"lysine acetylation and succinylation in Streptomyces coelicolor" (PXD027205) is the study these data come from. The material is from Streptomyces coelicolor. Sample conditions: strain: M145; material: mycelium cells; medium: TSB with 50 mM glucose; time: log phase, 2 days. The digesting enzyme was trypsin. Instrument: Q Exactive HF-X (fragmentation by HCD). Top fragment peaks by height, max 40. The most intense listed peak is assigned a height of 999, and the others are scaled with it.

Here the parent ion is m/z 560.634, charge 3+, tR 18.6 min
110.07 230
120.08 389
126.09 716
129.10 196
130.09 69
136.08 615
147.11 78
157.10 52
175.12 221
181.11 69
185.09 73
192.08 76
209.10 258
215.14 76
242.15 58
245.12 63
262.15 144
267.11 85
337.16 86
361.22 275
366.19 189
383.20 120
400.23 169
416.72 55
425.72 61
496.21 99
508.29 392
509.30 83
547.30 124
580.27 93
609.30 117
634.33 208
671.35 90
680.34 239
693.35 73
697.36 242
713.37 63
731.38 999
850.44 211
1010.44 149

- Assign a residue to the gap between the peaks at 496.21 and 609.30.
  The gap is 113.09, which matches leucine or isoleucine (L/I), residue mass 113.08.

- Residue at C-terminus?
  That is arginine (R).

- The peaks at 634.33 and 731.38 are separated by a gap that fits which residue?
  Gap: 97.05 | Match: proline (P) | Residue mass: 97.05

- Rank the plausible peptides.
  * TQHELAK(+42.01)VPSFPQR [almost certain, 99%]

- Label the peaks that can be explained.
  110.07 -> imm. H | 120.08 -> imm. F | 126.09 -> imm. K(ac)-NH3 | 157.10 -> internal PS-CO | 175.12 -> y1 | 185.09 -> internal PS | 242.15 -> internal AK(+42.01) | 267.11 -> internal HE | 366.19 -> y6(2+) | 383.20 -> y3-NH3 | 400.23 -> y3 | 416.72 -> b7-H2O(2+) | 425.72 -> b7(2+) | 496.21 -> b4 | 547.30 -> y4 | 609.30 -> b5 | 634.33 -> y5 | 680.34 -> b6 | 713.37 -> y6-H2O | 731.38 -> y6 | 850.44 -> b7

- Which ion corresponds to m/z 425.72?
  m/z 425.72 = b7(2+); the first 7 residues (TQHELAK), charge 2+.

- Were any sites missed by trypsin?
  Missed sites: 0.

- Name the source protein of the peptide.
  Flavin-dependent thymidylate synthase (thyX, O86840), residues 201 to 214.

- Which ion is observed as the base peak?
  The ion y6 gives the peak at m/z 731.38; it corresponds to the last 6 residues (PSFPQR), charge 1+.